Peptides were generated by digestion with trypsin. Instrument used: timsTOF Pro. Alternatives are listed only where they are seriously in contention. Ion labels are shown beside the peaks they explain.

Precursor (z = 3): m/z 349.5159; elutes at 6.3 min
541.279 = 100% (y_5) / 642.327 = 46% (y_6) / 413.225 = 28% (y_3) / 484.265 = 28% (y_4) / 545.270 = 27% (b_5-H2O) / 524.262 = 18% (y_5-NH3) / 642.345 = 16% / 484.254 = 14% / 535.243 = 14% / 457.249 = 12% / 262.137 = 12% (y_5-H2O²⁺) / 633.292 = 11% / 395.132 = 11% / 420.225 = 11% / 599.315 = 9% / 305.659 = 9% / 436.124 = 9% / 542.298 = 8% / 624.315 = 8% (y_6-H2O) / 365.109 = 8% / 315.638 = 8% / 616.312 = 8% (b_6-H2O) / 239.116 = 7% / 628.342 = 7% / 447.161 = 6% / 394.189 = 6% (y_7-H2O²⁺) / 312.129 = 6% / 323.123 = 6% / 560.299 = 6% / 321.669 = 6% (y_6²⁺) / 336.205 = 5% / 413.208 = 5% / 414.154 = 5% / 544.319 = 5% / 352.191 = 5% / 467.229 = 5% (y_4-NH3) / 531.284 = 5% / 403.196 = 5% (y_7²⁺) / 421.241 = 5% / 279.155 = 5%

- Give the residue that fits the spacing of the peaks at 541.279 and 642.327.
  Between the peaks lies a gap of 101.048, matching threonine (T), for which the residue mass is 101.048.

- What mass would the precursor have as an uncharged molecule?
  1045.526 Da, obtained as 3 × (m/z − 1.00728).

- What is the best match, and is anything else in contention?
  * QLYTGATHR | secure, 99%

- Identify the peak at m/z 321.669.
  m/z 321.669 = y_6²⁺; the last 6 residues (TGATHR), charge 2+.